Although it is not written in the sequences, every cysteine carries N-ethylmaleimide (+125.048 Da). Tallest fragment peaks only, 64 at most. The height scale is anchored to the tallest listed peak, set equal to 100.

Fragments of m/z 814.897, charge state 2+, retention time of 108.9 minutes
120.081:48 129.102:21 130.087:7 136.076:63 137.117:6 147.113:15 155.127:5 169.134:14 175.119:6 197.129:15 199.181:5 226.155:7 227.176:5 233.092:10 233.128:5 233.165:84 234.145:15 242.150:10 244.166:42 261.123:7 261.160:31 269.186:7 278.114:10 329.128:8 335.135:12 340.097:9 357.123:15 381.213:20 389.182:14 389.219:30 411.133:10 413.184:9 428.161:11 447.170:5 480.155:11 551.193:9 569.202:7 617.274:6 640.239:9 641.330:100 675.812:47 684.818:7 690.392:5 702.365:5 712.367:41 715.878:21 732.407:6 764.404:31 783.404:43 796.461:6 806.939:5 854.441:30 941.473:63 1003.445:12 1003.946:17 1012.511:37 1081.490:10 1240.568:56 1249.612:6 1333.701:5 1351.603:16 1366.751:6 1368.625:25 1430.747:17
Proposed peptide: FIQCASAAAPYFSK (99%)
Cleavages seen: 11 of 13
Protein: Apoptosis inhibitor 5 homolog (cass, Q9V431)
Assigned peaks:
120.081 48 immonium F
129.102 21 y(1)-H2O
130.087 7 y(1)-NH3
136.076 63 immonium Y
137.117 6 ?
147.113 15 y(1)
155.127 5 ?
169.134 14 ?
175.119 6 ?
197.129 15 ?
199.181 5 ?
226.155 7 ?
227.176 5 ?
233.092 10 ?
233.128 5 int(PY-CO)
233.165 84 a(2)
234.145 15 y(2)
242.150 10 int(IQ)
244.166 42 ?
261.123 7 int(PY)
261.160 31 b(2)
269.186 7 ?
278.114 10 ?
329.128 8 int(QC-CO)
335.135 12 ?
340.097 9 ?
357.123 15 int(QC)
381.213 20 y(3)
389.182 14 ?
389.219 30 b(3)
411.133 10 ?
413.184 9 ?
428.161 11 int(QCA)
447.170 5 ?
480.155 11 ?
551.193 9 ?
569.202 7 ?
617.274 6 b(4)
640.239 9 ?
641.330 100 y(5)
675.812 47 y(12)-H2O++
684.818 7 y(12)++
690.392 5 ?
702.365 5 ?
712.367 41 y(6)
715.878 21 ?
732.407 6 ?
764.404 31 ?
783.404 43 y(7)
796.461 6 ?
806.939 5 ?
854.441 30 y(8)
941.473 63 y(9)
1003.445 12 ?
1003.946 17 ?
1012.511 37 y(10)
1081.490 10 ?
1240.568 56 y(11)
1249.612 6 ?
1333.701 5 ?
1351.603 16 y(12)-NH3
1366.751 6 ?
1368.625 25 y(12)
1430.747 17 ?

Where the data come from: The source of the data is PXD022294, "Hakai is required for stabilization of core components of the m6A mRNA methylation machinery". Species: Drosophila melanogaster. Sample details: strain: S2R+; material: cells; silac mix: Hakai knockdown (heavy) vs lacZ control knockdown (light), forward. The peptides result from digestion with trypsin. MS instrument: Q Exactive Plus | fragmentation: HCD.